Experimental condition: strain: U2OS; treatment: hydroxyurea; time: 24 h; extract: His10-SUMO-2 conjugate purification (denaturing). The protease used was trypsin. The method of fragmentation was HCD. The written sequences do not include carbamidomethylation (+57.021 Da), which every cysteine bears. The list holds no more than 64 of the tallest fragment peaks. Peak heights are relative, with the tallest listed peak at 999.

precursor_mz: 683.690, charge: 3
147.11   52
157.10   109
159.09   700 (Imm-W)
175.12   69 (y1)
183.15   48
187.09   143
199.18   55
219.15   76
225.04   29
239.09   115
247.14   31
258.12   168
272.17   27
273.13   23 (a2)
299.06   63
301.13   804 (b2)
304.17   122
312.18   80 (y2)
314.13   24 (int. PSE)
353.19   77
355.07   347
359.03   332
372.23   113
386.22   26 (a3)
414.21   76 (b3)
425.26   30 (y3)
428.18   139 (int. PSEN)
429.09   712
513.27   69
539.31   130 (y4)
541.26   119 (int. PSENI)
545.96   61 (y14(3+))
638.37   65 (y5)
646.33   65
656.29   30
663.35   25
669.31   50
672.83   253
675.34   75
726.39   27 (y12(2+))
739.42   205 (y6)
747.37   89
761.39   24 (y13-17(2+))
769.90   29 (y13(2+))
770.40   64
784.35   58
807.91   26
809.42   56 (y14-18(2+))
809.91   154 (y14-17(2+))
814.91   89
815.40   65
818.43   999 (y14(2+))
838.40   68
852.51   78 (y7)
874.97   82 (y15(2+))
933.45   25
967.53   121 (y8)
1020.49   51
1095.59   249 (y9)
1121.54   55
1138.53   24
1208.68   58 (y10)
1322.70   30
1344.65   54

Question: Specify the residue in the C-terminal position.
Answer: R = arginine.

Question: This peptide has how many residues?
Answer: 17 residues.

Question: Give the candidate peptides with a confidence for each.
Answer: [+43.0058]-AWIPSENIQDITVNIHR
Match probability: 0.99